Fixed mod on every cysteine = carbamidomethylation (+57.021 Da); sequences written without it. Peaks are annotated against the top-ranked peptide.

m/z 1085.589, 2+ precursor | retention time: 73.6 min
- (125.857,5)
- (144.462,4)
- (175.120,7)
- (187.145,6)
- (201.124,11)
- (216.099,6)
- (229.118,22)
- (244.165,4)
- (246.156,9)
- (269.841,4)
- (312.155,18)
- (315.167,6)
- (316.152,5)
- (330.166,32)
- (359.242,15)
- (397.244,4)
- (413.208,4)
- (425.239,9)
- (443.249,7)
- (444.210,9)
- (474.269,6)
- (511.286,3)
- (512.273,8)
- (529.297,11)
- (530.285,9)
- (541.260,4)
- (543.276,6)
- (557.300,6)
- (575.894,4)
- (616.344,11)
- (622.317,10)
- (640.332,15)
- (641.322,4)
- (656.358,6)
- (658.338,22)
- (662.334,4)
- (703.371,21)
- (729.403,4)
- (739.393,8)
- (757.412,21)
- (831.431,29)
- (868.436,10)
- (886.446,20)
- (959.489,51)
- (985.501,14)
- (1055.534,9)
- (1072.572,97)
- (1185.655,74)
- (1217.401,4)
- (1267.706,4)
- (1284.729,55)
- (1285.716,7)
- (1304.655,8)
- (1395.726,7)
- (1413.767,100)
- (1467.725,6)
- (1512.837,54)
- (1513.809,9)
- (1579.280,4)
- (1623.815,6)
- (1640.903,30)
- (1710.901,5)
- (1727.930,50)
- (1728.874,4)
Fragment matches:
| m/z | ion |
|---|---|
| 175.120 | y1+ |
| 246.156 | y2+ |
| 359.242 | y3+ |
| 474.269 | y4+ |
| 616.344 | y6+ |
| 703.371 | y7+ |
| 831.431 | y8+ |
| 959.489 | y9+ |
| 1072.572 | y10+ |
| 1185.655 | y11+ |
| 1284.729 | y12+ |
| 1413.767 | y13+ |
| 1512.837 | y14+ |
| 1640.903 | y15+ |
| 1727.930 | y16+ |
| 229.118 | b2+ |
| 330.166 | b3+ |
| 443.249 | b4+ |
| 530.285 | b5+ |
| 658.338 | b6+ |
| 757.412 | b7+ |
| 886.446 | b8+ |
| 1055.534 | y10-NH3+ |
| 1267.706 | y12-NH3+ |
| 1710.901 | y16-NH3+ |
| 312.155 | b3-H2O+ |
| 425.239 | b4-H2O+ |
| 512.273 | b5-H2O+ |
| 640.332 | b6-H2O+ |
| 641.322 | b6-NH3+ |
| 739.393 | b7-H2O+ |
| 868.436 | b8-H2O+ |
| 201.124 | a2+ |
| 216.099 | int. SQ |
| 315.167 | int. SQV |
| 444.210 | int. SQVE |
Leading candidate: VETLSQVEVILQQSAADIAR
Conf.: high, 99%
Modified residues: none
Calculated monoisotopic mass: 2169.1641 Da
Matched intensity: 84%
Protein match: Laminin subunit beta-1 (Lamb1, P02469)
Residues: 1551-1570
Order not shown by the fragments: V1-E2

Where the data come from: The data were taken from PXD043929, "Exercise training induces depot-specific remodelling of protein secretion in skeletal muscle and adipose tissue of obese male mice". Biological source: Mus musculus. Sample conditions: material: visceral (epididymal) adipose tissue explant secretome; treatment: exercise training; health: obese; medium: EX-CELL 325 PF CHO serum-free medium. Enzyme used for proteolysis: trypsin.